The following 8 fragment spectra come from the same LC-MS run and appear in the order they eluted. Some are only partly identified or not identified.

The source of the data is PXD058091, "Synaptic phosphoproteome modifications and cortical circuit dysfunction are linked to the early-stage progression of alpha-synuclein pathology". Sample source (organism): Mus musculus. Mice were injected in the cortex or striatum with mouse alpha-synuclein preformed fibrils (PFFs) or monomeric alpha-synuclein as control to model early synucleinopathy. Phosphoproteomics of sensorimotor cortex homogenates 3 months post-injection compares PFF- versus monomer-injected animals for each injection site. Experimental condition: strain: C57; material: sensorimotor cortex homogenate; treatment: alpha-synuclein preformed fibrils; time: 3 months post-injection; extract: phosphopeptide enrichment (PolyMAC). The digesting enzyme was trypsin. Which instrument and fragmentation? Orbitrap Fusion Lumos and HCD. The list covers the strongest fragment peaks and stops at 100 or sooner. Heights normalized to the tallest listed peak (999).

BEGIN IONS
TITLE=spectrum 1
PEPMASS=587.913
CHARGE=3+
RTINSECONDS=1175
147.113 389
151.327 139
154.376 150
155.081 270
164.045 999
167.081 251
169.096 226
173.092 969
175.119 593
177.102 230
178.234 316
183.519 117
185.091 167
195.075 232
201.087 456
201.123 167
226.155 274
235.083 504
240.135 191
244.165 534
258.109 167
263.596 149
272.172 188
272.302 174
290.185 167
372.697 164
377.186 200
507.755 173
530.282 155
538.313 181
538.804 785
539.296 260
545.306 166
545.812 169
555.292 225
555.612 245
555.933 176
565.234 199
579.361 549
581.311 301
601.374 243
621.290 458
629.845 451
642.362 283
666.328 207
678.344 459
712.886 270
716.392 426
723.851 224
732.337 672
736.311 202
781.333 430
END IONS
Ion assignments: {"147.113": "y1 +K", "244.165": "y2 +P", "716.392": "y7", "201.087": "b2 +AE", "258.109": "b3 +G", "226.155": "y2-H2O", "732.337": "y14-H3PO4²⁺", "173.092": "a2"}
Putative peptide: AEGFESES(+79.97)EDGATKPK (45%); alternatively AEGFES(+79.97)ESEDGATKPK (45%)
Protein's organism: Mus musculus; Measured neutral mass: 1760.717 Da

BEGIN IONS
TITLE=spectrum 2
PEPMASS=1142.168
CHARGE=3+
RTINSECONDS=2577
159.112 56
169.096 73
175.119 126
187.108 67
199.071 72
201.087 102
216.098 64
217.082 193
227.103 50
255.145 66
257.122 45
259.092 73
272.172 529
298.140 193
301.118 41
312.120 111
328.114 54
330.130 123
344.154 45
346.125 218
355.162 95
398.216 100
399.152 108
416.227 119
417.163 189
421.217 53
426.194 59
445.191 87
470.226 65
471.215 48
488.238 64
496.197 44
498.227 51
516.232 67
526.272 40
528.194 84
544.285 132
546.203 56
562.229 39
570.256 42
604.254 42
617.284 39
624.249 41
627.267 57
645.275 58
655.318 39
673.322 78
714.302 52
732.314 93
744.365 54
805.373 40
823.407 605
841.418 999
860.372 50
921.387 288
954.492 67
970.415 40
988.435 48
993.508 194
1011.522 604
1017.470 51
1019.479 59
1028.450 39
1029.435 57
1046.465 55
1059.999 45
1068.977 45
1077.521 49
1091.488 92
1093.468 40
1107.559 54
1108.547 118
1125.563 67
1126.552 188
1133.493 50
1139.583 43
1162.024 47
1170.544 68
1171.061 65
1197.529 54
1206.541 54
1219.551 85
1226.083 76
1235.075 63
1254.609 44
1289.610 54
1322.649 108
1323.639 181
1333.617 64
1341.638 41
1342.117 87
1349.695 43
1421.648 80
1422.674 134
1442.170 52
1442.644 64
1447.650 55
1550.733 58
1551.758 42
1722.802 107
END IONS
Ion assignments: {"175.119": "y1 +R", "272.172": "y2 +P", "416.227": "y4 +GS", "544.285": "y5 +Q", "673.322": "y6 +E", "744.365": "y7 +A", "841.418": "y8 +P", "421.217": "y8²⁺", "954.492": "y9 +L", "1011.522": "y10 +G", "1125.563": "y11 +N", "187.108": "b2 +VS", "445.191": "b4 +EE", "516.232": "b5 +A", "645.275": "b6 +E", "732.314": "b7 +S", "860.372": "b8 +Q", "988.435": "b9 +Q", "255.145": "y2-NH3", "398.216": "y4-H2O", "526.272": "y5-H2O", "655.318": "y6-H2O", "823.407": "y8-H2O", "993.508": "y10-H2O", "1107.559": "y11-H2O", "1108.547": "y11-NH3", "1322.649": "y13-H3PO4", "1341.638": "y25-H3PO4²⁺", "169.096": "b2-H2O", "298.140": "b3-H2O", "498.227": "b5-H2O", "627.267": "b6-H2O", "714.302": "b7-H2O", "970.415": "b9-H2O", "159.112": "a2", "488.238": "a5", "199.071": "internal SE-H2O", "201.087": "internal EA", "216.098": "internal SQ", "217.082": "internal SE", "257.122": "internal QQ", "259.092": "internal EE", "312.120": "internal EEA-H2O", "328.114": "internal SEE-H2O", "330.130": "internal EEA", "344.154": "internal SQQ", "346.125": "internal SEE", "417.163": "internal SEEA", "570.256": "internal PAEQGS"}
Putative peptide: VSEEAESQQWDTSKGDQVS(+79.97)QNGLPAEQGSPR (70%); alternatively VSEEAESQQWDTS(+79.97)KGDQVSQNGLPAEQGSPR (20%); alternatively VSEEAESQQWDT(+79.97)SKGDQVSQNGLPAEQGSPR (10%)
Protein's organism: Mus musculus; Measured neutral mass: 3423.482 Da

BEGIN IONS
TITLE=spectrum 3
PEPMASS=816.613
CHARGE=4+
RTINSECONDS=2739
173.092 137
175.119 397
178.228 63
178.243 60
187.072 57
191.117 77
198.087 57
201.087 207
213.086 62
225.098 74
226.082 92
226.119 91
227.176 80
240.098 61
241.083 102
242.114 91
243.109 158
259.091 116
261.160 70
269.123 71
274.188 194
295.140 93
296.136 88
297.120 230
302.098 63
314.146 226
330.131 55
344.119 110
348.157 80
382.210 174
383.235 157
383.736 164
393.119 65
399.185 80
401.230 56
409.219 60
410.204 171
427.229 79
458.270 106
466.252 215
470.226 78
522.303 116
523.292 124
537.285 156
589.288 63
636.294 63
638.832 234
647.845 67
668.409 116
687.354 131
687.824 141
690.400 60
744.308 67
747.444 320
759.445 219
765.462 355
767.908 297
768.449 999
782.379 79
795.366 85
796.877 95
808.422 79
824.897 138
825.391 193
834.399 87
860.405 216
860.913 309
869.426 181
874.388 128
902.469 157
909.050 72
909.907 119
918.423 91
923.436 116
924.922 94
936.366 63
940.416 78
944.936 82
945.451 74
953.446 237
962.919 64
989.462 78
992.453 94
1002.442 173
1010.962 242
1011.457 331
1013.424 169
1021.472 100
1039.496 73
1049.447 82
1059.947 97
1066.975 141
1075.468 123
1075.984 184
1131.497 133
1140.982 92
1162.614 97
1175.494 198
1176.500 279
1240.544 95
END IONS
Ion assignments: {"175.119": "y1 +R", "466.252": "y4 +PGH", "537.285": "y5 +A", "795.366": "y7 +EE", "923.436": "y8 +Q", "687.824": "y11²⁺ +KRS(+79.97)", "1002.442": "y18²⁺", "1059.947": "y19²⁺ +D", "243.109": "b2 +QN", "314.146": "b3 +A", "427.229": "b4 +L", "992.453": "y9-H3PO4", "638.832": "y11-H3PO4²⁺", "824.897": "y15-H3PO4²⁺", "860.405": "y16-H3PO4²⁺", "924.922": "y17-H3PO4²⁺", "953.446": "y18-H3PO4²⁺", "1010.962": "y19-H3PO4²⁺", "1075.468": "y20-H3PO4²⁺", "225.098": "b2-H2O", "226.082": "b2-NH3", "296.136": "b3-H2O", "297.120": "b3-NH3", "409.219": "b4-H2O", "410.204": "b4-NH3", "522.303": "b5-H2O", "523.292": "b5-NH3", "226.119": "internal APG", "302.098": "internal EDG", "330.131": "internal AEE", "348.157": "internal FAE", "860.913": "y16-H3PO4²⁺ isotope", "1011.457": "y19-H3PO4²⁺ isotope"}
Putative peptide: QNALLFAEEEDGEAGAEDKRS(+79.97)QEEAPGHR (99%)
Chemical formula: C131H204N41O55P; Backbone bonds with an ion: 11 of 28; Protein's organism: Mus musculus; Measured neutral mass: 3262.423 Da

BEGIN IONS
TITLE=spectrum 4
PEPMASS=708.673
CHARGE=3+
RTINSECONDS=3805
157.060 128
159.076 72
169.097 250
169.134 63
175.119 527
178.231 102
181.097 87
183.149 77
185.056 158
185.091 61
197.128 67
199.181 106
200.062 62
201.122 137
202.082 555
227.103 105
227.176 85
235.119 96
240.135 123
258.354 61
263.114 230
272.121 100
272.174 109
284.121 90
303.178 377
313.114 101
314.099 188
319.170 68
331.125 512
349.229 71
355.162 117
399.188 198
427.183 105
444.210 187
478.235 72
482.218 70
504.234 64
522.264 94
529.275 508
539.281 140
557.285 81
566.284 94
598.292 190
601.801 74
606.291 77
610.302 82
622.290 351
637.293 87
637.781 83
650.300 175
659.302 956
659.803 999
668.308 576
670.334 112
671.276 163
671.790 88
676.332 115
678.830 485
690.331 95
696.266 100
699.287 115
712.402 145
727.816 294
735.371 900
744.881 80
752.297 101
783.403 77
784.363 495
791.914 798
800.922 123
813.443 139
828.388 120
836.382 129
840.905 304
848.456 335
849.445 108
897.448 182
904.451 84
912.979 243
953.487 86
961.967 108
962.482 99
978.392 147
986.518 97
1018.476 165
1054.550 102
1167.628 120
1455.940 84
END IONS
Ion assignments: {"175.119": "y1 +R", "303.178": "y2 +Q", "529.275": "y4 +PE", "696.266": "y5 +S(+79.97)", "671.276": "y11²⁺", "727.816": "y12²⁺ +L", "784.363": "y13²⁺ +L", "840.905": "y14²⁺ +L", "897.448": "y15²⁺ +L", "961.967": "y16²⁺ +E", "202.082": "b2 +SN", "331.125": "b3 +E", "444.210": "b4 +L", "557.285": "b5 +L", "598.292": "y5-H3PO4", "622.290": "y11-H3PO4²⁺", "678.830": "y12-H3PO4²⁺", "735.371": "y13-H3PO4²⁺", "791.914": "y14-H3PO4²⁺", "848.456": "y15-H3PO4²⁺", "912.979": "y16-H3PO4²⁺", "185.056": "b2-NH3", "313.114": "b3-H2O", "314.099": "b3-NH3", "427.183": "b4-NH3", "539.281": "b5-H2O", "199.181": "internal LL-CO", "227.103": "internal PE", "227.176": "internal LL", "355.162": "internal PEQ"}
Putative peptide: SNELLLLTSREGDS(+79.97)PEQR (99%)
Chemical formula: C84H143N26O36P; Backbone bonds with an ion: 10 of 17; Protein's organism: Mus musculus; Measured neutral mass: 2122.997 Da

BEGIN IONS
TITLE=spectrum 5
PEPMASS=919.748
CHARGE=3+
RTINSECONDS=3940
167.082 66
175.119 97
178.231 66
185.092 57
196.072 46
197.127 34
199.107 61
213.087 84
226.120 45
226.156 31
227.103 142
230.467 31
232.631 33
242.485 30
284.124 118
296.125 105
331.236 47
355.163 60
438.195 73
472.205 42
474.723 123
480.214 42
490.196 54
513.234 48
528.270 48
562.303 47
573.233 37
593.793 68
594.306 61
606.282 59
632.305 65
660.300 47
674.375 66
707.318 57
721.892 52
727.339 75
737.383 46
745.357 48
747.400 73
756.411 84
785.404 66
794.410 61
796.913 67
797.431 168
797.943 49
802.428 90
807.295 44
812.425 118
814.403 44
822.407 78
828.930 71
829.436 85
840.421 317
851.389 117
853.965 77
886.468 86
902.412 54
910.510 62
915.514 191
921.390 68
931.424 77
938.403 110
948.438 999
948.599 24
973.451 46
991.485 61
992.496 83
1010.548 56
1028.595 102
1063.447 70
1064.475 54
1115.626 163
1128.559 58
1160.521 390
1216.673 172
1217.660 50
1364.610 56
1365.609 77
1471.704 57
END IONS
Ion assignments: {"175.119": "y1 +R", "606.282": "y5", "707.318": "y6 +T", "851.389": "y8 +GS", "948.438": "y9 +P", "474.723": "y9²⁺", "1063.447": "y10 +D", "1160.521": "y11 +P", "1364.610": "y13 +GF", "938.403": "b8", "931.424": "y9-NH3", "727.339": "b7-H3PO4", "807.295": "b7-H2O", "840.421": "b8-H3PO4", "284.124": "internal PEG", "355.163": "internal PEGA", "513.234": "internal PEGATG", "1365.609": "y13 isotope"}
Putative peptide: EDS(+79.97)RGSLIPEGATGFPDPGSTSENTR (45%); alternatively EDSRGS(+79.97)LIPEGATGFPDPGSTSENTR (40%)
Protein's organism: Mus musculus; Measured neutral mass: 2756.222 Da

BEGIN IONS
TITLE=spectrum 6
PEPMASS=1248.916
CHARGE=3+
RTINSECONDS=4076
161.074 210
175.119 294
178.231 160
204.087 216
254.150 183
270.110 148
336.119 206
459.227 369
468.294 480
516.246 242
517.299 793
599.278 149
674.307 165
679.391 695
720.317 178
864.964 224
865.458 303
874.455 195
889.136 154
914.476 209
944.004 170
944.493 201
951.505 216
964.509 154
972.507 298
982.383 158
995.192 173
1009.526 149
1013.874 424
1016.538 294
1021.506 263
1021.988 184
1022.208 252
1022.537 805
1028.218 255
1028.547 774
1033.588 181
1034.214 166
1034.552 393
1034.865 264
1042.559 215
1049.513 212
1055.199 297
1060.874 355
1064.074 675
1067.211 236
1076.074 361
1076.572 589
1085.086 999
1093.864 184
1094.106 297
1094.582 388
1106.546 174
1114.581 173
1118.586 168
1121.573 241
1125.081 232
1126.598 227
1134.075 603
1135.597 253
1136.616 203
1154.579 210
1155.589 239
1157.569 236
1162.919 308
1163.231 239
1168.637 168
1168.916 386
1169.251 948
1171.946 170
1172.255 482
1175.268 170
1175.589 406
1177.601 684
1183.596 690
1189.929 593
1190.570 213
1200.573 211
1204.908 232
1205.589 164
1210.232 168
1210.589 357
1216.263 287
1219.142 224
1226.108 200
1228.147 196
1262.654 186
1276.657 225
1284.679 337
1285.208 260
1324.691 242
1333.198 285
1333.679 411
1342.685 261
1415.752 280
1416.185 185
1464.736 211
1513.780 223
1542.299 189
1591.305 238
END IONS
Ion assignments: {"175.119": "y1 +R", "468.294": "y4 +PPV", "679.391": "y6 +PN", "1033.588": "y9 +PTR", "517.299": "y9²⁺", "1021.506": "y20²⁺", "1134.075": "y22²⁺ +PK", "864.964": "y17-H3PO4²⁺", "944.004": "y19-H3PO4²⁺", "972.507": "y20-H3PO4²⁺", "1085.086": "y22-H3PO4²⁺", "1125.081": "y22-H2O²⁺", "1175.589": "y23-H3PO4²⁺", "1226.108": "y24-H3PO4²⁺", "1276.657": "y25-H3PO4²⁺", "1333.198": "y26-H3PO4²⁺", "1513.780": "y29-H3PO4²⁺", "161.074": "a2", "1216.263": "parent-H3PO4³⁺", "254.150": "internal GPV", "270.110": "internal DGP", "336.119": "internal YDG", "459.227": "internal PVFD", "865.458": "y17-H3PO4²⁺ isotope"}
Putative peptide: GMYDGPVFDLTTT(+79.97)PKGGTPAGSTRGS(+79.97)PTRPNPPVR (65%); alternatively GMYDGPVFDLT(+79.97)TTPKGGTPAGSTRGS(+79.97)PTRPNPPVR (10%); alternatively GMYDGPVFDLTT(+79.97)TPKGGTPAGSTRGS(+79.97)PTRPNPPVR (5%)
Measured neutral mass: 3743.726 Da

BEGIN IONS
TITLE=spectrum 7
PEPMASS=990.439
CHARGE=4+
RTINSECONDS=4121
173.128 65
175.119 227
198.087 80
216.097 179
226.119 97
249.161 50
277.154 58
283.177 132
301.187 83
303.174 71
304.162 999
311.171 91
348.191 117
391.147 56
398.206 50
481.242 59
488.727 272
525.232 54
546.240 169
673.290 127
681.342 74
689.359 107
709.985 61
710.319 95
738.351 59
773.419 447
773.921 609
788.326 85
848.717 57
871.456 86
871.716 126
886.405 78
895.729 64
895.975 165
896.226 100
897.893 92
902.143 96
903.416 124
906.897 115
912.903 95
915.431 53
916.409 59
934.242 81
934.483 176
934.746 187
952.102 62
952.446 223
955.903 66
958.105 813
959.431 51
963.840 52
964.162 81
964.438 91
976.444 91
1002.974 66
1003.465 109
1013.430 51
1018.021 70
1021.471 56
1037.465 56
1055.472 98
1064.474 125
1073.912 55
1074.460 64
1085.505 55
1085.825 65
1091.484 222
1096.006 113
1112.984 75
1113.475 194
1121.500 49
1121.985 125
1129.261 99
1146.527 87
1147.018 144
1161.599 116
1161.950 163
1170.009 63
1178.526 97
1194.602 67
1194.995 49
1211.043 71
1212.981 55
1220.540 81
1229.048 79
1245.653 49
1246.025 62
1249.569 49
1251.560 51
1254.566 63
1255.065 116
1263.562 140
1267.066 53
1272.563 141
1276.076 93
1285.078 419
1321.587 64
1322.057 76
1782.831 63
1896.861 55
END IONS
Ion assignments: {"175.119": "y1 +R", "303.174": "y2 +Q", "689.359": "y6", "738.351": "y13²⁺", "903.416": "y16²⁺ +SQD", "1002.974": "y18²⁺ +AQ", "1096.006": "y20²⁺ +GE", "1146.527": "y21²⁺ +T", "1211.043": "y22²⁺ +E", "916.409": "y25³⁺ +PTQ", "1091.484": "y30³⁺", "348.191": "b3 +ALY"}
Putative peptide: ALYLEPSDGVS(+79.97)PTQETGEAQSQDDERSALDVASEQR (60%); alternatively ALYLEPS(+79.97)DGVSPTQETGEAQSQDDERSALDVASEQR (20%)
Measured neutral mass: 3957.727 Da

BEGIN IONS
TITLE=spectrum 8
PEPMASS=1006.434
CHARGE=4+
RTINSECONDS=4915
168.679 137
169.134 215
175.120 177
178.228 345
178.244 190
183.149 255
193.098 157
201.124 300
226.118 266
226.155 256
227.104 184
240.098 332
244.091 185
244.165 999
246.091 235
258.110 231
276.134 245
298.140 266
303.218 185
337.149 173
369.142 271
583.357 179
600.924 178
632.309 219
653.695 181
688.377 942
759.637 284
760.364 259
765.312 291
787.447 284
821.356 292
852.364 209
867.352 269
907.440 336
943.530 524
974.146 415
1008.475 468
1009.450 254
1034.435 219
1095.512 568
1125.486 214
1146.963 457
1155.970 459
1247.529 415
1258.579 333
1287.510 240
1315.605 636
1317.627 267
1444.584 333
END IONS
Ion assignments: {"244.165": "y2 +PK", "632.309": "y5 +DC(+57.02)L", "760.364": "y6 +Q", "907.440": "y7 +F", "1008.475": "y8 +T", "1095.512": "y9 +S", "1258.579": "y10 +Y", "1315.605": "y11 +G", "258.110": "b2 +EQ", "1444.584": "b13", "765.312": "b20³⁺", "226.155": "y2-H2O", "240.098": "b2-H2O", "369.142": "b3-H2O", "1155.970": "b21-H3PO4²⁺"}
Putative peptide: EQEASKESESSDHPPMVS(+79.97)EEDISVGYSTFQDC(+57.02)LPK (35%); alternatively EQEASKESESSDHPPMVSEEDIS(+79.97)VGYSTFQDC(+57.02)LPK (20%); alternatively EQEASKES(+79.97)ESSDHPPMVSEEDISVGYSTFQDC(+57.02)LPK (10%); alternatively EQEAS(+79.97)KESESSDHPPMVSEEDISVGYSTFQDC(+57.02)LPK (10%)
Measured neutral mass: 4021.707 Da